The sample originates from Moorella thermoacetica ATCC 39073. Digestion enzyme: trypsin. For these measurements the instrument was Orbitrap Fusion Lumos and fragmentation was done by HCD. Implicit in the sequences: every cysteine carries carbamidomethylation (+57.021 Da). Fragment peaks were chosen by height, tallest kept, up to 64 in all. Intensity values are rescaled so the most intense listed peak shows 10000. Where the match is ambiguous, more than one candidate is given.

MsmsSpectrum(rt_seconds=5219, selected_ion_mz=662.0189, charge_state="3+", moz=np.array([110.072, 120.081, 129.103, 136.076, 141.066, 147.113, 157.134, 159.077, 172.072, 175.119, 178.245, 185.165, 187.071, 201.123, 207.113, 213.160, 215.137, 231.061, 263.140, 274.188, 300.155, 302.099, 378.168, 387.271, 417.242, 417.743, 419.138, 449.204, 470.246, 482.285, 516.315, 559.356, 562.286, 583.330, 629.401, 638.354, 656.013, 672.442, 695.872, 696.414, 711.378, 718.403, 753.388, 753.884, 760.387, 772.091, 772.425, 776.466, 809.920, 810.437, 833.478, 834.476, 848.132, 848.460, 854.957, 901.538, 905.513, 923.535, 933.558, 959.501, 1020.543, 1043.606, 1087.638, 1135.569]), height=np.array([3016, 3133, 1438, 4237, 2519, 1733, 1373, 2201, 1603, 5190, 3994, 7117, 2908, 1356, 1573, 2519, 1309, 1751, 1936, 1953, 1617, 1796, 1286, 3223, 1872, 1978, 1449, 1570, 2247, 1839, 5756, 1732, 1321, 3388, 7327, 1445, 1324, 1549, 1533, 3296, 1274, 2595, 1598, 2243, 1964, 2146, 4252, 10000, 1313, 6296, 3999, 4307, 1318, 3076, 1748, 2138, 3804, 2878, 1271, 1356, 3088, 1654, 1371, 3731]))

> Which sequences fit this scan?
1) QFCLGPTHEEIITALVR [firm, 99%]

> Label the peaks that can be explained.
imm(H) = 110.07, imm(F) = 120.08, y1 = 175.12, y2 = 274.19, y3 = 387.27, b3-NH3 = 419.14, y5 = 559.36, parent-H2O+++ = 656.01, y6 = 672.44, y13++ = 718.40, y15++ = 854.96, y9 = 1043.61
Likely interfering peptide: ADDDEFLEIVR/2 at m/z 661.32, with b2 = 187.07, b3 = 302.10, y4 = 516.32, y5 = 629.40, y6 = 776.47, y7 = 905.51, y8 = 1020.54, y9 = 1135.57